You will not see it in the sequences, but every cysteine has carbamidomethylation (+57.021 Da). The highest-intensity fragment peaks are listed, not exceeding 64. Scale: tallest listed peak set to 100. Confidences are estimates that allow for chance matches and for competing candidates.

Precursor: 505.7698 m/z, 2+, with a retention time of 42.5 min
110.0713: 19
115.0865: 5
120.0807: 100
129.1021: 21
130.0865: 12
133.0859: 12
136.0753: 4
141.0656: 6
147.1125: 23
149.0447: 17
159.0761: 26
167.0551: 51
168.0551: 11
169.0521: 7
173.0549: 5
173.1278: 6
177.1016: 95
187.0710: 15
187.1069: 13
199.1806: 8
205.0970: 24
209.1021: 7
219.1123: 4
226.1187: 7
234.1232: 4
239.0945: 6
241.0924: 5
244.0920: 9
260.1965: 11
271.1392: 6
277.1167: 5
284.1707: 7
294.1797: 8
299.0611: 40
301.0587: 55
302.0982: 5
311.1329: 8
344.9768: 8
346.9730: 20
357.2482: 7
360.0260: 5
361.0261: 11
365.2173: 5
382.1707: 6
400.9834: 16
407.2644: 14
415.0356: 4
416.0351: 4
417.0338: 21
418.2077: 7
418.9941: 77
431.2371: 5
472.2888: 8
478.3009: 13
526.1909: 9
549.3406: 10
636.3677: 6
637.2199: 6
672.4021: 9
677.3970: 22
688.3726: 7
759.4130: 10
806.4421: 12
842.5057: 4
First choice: GFEGAAAFLK
Match probability: 99%
Molecular formula: C48H71N11O13; Mass error: +1.7 ppm; Backbone bonds with an ion: 7 of 9; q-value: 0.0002; Precursor neutral mass: 1009.525 Da; Stretches of unproven order: G1-F2, G4-A5
Matched peaks: y1 (147.1125), y2 (260.1965), y3 (407.2644), y4 (478.3009), y5 (549.3406), y7 (677.3970), y8 (806.4421), b2 (205.0970), y1-H2O (129.1021), y1-NH3 (130.0865), a2 (177.1016), internal GAAA (271.1392), immonium F (120.0807)

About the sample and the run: The proteins were cleaved with trypsin. Spectra were recorded on Q Exactive using HCD fragmentation.